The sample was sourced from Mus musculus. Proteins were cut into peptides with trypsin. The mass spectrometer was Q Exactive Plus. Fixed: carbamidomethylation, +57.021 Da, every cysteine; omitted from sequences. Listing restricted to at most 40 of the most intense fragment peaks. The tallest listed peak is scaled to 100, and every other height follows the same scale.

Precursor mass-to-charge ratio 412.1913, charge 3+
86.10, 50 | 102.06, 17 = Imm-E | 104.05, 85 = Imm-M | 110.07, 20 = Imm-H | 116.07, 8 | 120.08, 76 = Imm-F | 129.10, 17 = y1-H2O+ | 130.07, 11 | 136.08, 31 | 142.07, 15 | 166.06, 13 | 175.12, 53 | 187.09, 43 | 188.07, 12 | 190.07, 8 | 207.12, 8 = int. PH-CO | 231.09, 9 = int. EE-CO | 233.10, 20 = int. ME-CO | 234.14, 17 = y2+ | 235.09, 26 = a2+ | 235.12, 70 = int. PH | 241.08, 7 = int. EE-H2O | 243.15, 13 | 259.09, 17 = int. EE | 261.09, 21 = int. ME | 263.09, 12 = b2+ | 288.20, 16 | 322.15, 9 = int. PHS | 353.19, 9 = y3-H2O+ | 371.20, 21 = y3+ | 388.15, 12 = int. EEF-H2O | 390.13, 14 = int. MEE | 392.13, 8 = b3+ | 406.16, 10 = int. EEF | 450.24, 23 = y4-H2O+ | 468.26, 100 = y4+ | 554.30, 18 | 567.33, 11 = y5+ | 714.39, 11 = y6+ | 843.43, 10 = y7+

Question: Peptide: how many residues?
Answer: Length: 10 residues.

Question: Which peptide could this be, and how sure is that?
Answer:
- MMEEFVPHSK (prob. 99%)